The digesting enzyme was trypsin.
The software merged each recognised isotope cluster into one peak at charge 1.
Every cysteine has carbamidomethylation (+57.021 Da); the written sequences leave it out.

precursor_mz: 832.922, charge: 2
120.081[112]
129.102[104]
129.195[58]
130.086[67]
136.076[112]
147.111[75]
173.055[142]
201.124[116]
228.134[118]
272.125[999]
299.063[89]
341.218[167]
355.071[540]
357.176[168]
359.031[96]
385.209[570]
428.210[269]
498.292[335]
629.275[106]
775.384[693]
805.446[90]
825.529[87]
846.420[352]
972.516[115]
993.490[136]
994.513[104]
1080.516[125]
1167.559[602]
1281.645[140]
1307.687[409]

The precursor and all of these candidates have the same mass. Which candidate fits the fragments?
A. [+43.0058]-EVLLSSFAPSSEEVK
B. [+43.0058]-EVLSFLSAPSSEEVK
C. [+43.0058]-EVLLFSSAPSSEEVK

[+43.0058]-EVLLSSFAPSSEEVK, choice A. b and y ions that find a matching peak: 10 for A, 6 for B and 8 for C.

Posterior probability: 0.90
Marked peaks:
| m/z | ion |
|---|---|
| 120.081 | Imm-F |
| 129.102 | y1-H2O |
| 130.086 | y1-NH3 |
| 147.111 | y1 |
| 173.055 | b1 |
| 201.124 | internal-LS |
| 272.125 | b2 |
| 385.209 | b3 |
| 498.292 | b4 |
| 629.275 | internal-PSSEEV |
| 775.384 | y7 |
| 846.420 | y8 |
| 993.490 | y9 |
| 1080.516 | y10 |
| 1167.559 | y11 |